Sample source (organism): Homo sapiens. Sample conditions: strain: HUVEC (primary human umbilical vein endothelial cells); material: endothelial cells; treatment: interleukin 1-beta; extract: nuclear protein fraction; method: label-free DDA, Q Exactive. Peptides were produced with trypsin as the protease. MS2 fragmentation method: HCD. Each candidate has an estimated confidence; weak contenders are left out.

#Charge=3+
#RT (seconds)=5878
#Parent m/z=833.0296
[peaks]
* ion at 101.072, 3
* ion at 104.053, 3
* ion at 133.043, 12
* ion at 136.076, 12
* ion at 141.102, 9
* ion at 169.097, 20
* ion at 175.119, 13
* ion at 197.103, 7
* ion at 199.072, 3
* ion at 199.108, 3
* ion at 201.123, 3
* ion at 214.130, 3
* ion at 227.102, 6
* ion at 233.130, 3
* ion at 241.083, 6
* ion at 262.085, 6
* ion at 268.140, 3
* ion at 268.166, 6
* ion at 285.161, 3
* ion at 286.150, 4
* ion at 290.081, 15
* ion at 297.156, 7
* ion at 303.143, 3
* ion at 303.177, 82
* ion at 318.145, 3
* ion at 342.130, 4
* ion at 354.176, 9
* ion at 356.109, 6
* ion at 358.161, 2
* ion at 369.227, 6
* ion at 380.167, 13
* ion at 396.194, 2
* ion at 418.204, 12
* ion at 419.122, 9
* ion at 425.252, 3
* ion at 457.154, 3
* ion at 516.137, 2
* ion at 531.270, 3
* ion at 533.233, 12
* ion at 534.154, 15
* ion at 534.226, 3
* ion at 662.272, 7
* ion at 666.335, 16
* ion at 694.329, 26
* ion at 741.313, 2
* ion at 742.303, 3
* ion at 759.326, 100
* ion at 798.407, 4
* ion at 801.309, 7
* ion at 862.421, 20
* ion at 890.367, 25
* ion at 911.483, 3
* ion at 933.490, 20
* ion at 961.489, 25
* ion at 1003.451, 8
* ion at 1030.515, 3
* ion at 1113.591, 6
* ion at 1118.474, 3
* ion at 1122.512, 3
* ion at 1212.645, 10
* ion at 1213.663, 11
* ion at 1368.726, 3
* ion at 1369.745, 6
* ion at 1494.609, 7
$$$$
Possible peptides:
#1 GRPYGYPAVC(cam)EEDLMPEDDQR - 0.99
PTMs: carbamidomethylation on C10
Formula: C105H157N29O38S2
From protein: Putative RNA-binding protein 15B (RBM15B, Q8NDT2)
Protein's organism: Homo sapiens
Precursor neutral mass: 2496.067 Da
Order not fixed by the main ion series: G1-R2, P3-G5, C10-E12
Annotation: 101.072 [immonium Q]; 104.053 [immonium M]; 133.043 [immonium C(cam)]; 136.076 [immonium Y]; 141.102 [int PA-CO]; 169.097 [int PA]; 175.119 [y1]; 197.103 [b2-NH3]; 199.108 [int PE-CO]; 214.130 [b2]; 227.102 [int PE]; 262.085 [int C(cam)E-CO]; 268.166 [int PAV]; 286.150 [y2-NH3]; 290.081 [int C(cam)E]; 303.177 [y2]; 318.145 [int PYG]; 342.130 [int PED]; 358.161 [int EDL]; 380.167 [y6^2]; 396.194 [b7^2]; 418.204 [y3]; 419.122 [int C(cam)EE]; 457.154 [int PEDD]; 531.270 [b5]; 533.233 [y4]; 662.272 [y5]; 666.335 [a6]; 694.329 [b6]; 741.313 [y6-H2O]; 742.303 [y6-NH3]; 759.326 [y6]; 862.421 [b8]; 890.367 [y7]; 933.490 [a9]; 961.489 [b9]; 1003.451 [y8]; 1118.474 [y9]